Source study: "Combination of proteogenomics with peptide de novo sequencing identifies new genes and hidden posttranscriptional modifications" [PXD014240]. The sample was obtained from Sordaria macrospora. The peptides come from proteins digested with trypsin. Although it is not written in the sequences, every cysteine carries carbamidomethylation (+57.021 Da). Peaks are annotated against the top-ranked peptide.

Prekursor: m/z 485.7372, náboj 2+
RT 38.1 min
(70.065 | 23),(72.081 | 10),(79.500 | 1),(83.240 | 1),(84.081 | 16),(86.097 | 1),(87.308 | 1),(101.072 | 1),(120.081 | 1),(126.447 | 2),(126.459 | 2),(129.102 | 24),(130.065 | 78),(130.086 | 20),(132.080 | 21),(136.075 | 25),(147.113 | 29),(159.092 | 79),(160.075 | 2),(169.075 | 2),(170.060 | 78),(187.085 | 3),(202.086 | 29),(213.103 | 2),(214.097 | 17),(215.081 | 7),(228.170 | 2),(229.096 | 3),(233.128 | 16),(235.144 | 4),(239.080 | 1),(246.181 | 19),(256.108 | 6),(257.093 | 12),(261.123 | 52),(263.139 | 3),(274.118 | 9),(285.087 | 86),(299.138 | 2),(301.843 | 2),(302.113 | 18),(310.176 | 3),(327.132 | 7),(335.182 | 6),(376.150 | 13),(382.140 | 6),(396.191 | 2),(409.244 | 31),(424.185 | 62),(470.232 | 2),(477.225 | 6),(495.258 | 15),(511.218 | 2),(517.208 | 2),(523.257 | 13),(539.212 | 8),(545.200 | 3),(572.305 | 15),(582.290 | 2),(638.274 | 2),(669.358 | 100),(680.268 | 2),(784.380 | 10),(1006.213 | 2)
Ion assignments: 147.113 [y1], 246.181 [y2], 409.244 [y3], 572.305 [y4], 669.358 [y5], 335.182 [y5^2], 784.380 [y6], 302.113 [b2], 129.102 [y1-H2O], 130.086 [y1-NH3], 228.170 [y2-H2O], 274.118 [a2], 477.225 [parent-NH3^2], 376.150 [internal-DPY], 424.185 [internal-PYY], 523.257 [internal-PYYV], 539.212 [internal-DPYY], 70.065 [imm(P)], 72.081 [imm(V)], 84.081 [imm(K-NH3)], 136.075 [imm(Y)], 159.092 [imm(W)]
Proposed peptides:
#1 WDPYYVK, probability 0.99
Modified residues: none | Elemental formula: C49H63N9O12 | Theoretical neutral mass: 969.4596 Da | Error: +0.2 ppm | Explained intensity: 53% | Cleavages seen: 6 of 6 | Protein: TauD/TfdA-like domain-containing protein (SMACR_02737, A0A8S9A6P8) | Residues: 285-291 | Protein's organism: Sordaria macrospora